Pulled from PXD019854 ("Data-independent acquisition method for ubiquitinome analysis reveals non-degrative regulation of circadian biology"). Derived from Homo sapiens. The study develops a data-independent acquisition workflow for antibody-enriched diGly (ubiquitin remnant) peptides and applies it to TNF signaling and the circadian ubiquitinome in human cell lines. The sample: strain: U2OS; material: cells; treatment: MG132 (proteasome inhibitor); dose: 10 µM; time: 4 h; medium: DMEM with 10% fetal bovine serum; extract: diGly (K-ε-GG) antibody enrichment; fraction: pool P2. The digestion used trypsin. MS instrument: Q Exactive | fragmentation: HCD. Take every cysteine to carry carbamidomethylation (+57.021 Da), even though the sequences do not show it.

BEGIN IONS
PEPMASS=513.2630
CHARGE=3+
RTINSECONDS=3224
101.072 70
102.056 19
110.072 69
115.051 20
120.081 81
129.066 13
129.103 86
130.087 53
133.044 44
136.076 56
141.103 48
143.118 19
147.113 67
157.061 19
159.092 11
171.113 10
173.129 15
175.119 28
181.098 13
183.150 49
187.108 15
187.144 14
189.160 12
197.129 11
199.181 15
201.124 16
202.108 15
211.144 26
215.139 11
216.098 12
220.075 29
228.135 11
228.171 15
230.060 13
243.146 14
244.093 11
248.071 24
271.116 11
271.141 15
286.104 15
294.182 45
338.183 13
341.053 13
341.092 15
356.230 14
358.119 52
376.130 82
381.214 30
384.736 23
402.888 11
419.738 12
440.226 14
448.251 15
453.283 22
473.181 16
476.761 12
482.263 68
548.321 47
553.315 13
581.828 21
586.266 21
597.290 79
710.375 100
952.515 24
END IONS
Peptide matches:
1. CSQPLK(gg)LDTSFK, 0.99
Mods: a diglycine remnant of ubiquitin on K6
Error: +4.2 ppm
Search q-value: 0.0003
Protein's organism: Homo sapiens
Observed mass: 1536.767 Da
Peak assignments: 147.113: y(1) +K | 294.182: y(2) +F | 381.214: y(3) +S | 482.263: y(4) +T | 597.290: y(5) +D | 710.375: y(6) +L | 952.515: y(7) +K(gg) | 476.761: y(7)(2+) | 581.828: y(9)(2+) +PL | 248.071: b(2) +CS | 376.130: b(3) +Q | 473.181: b(4) +P | 586.266: b(5) +L | 129.103: y(1)-H2O | 130.087: y(1)-NH3 | 230.060: b(2)-H2O | 358.119: b(3)-H2O | 133.044: a(1) | 220.075: a(2) | 183.150: internal PL-CO | 211.144: internal PL | 216.098: internal SQ | 356.230: internal LK(gg) | 453.283: internal PLK(gg) | 101.072: imm. Q | 120.081: imm. F